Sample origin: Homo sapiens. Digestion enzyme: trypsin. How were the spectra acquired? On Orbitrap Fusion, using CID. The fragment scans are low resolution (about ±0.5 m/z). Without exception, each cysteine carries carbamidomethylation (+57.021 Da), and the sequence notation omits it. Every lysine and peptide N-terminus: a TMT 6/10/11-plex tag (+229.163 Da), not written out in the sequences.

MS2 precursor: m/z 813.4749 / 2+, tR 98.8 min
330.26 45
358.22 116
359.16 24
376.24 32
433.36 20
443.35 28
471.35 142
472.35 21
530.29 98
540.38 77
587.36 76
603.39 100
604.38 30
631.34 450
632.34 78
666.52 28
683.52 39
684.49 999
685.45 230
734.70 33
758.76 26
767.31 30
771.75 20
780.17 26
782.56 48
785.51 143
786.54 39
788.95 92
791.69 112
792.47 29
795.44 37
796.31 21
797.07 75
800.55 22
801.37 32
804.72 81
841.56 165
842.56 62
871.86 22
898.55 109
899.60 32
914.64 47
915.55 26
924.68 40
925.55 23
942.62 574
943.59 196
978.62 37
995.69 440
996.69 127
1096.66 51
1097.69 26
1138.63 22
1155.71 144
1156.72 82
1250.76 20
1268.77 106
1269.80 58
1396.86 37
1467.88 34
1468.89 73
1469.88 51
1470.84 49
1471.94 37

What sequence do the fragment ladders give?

The precursor appears at m/z 813.4749 with charge 2+; its neutral mass is 1624.935 Da.

The y series is read from the C-terminus and starts from water plus a proton (19.018):
y1 376.24: +357.22 = K(+229.16)
y2 433.36: +57.12 = G
y3 530.29: +96.93 = P
y4 587.36: +57.07 = G
y5 684.49: +97.13 = P
y6 785.51: +101.02 = T
y7 898.55: +113.04 = L/I
y8 995.69: +97.14 = P
y9 1155.71: +160.02 = C(+57.02)
y10 1268.77: +113.06 = L/I
Whole peptide (MH+) minus the last y ion: 357.17 = Q with the terminal +229.16

Reading from the N-terminal end, the b series starts at a proton (1.007):
b1 358.22: +357.21 = Q with the terminal +229.16
b2 471.35: +113.13 = L/I
b3 631.34: +159.99 = C(+57.02)
b5 841.56: +210.22 = a gap that may be L/I + P (this step gives no order)
b6 942.62: +101.06 = T
b8 1096.66: +154.04 = a gap that may be G + P (this step gives no order)
How far from the last b ion to MH+ minus water? 511.27 = a stretch that the mass alone does not identify

Peptide match QLCPLTPGPGK; calc. mass 1624.938 Da. The masses do not tell L from I, so that choice is not read from the ladders.

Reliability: confident, 99%
Peak labels:
m/z 330.26: a1
m/z 358.22: b1
m/z 359.16: b1 iso1
m/z 376.24: y1
m/z 433.36: y2
m/z 443.35: a2
m/z 471.35: b2
m/z 472.35: b2 iso1
m/z 530.29: y3
m/z 587.36: y4
m/z 603.39: a3
m/z 631.34: b3
m/z 632.34: b3 iso1
m/z 666.52: y5-H2O
m/z 684.49: y5
m/z 685.45: y5 iso1
m/z 785.51: y6
m/z 786.54: y6 iso1
m/z 804.72: prec-H2O^2
m/z 841.56: b5
m/z 842.56: b5 iso1
m/z 898.55: y7
m/z 899.60: y7 iso1
m/z 914.64: a6
m/z 924.68: b6-H2O
m/z 942.62: b6
m/z 943.59: b6 iso1
m/z 978.62: y8-NH3
m/z 995.69: y8
m/z 996.69: y8 iso1
m/z 1096.66: b8
m/z 1097.69: b8 iso1
m/z 1138.63: y9-NH3
m/z 1155.71: y9
m/z 1156.72: y9 iso1
m/z 1268.77: y10
m/z 1269.80: y10 iso1